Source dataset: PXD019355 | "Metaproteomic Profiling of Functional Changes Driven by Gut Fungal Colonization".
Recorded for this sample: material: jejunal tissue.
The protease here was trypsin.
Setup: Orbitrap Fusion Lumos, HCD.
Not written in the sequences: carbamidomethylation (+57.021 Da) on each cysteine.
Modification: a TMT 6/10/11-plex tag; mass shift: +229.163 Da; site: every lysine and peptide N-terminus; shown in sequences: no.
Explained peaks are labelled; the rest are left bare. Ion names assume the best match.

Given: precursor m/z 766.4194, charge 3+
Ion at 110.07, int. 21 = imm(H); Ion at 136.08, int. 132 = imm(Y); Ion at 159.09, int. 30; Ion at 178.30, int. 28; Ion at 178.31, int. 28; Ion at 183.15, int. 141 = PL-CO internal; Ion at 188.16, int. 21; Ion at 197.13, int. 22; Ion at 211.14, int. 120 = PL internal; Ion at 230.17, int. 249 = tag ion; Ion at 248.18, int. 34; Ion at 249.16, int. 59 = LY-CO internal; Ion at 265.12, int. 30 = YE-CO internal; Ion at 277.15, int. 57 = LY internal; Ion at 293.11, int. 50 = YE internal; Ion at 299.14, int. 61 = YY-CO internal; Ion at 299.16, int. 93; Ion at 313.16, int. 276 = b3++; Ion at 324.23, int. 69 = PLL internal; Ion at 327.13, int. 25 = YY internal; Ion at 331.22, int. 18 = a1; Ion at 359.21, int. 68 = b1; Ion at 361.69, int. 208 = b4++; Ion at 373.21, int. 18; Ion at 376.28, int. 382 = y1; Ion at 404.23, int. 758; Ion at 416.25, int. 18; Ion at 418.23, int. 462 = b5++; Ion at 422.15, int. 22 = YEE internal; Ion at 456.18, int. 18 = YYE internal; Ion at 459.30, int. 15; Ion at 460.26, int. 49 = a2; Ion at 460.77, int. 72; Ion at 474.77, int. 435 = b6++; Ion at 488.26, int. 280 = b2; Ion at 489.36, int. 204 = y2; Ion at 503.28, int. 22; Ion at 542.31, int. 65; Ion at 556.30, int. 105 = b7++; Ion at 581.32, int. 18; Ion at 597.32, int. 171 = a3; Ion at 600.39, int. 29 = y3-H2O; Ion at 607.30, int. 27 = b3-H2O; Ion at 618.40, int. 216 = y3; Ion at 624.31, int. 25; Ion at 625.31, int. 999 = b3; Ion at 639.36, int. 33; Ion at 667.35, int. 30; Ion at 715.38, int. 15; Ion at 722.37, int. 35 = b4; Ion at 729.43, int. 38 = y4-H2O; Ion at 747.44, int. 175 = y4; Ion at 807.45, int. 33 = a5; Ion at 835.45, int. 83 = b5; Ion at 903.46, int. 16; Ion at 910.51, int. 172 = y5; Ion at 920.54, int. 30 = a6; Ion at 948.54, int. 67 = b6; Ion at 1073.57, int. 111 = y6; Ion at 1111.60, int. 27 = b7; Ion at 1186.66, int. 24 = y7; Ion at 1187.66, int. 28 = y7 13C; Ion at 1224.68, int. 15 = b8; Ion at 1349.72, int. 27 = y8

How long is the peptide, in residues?
The peptide has 14 residues.

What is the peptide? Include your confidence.
EEHPLLYLYYEELK (prob. 0.99)

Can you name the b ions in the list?
b1, b2, b3, b4, b5, b6, b7 and b8.

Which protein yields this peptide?
Sulfotransferase 1B1 (Sult1b1, Q9QWG7), residues 185 to 198.

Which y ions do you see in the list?
y1, y2, y3, y4, y5, y6, y7 and y8.

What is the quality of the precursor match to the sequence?
The expected m/z is 766.4205, making the error -1.4 ppm.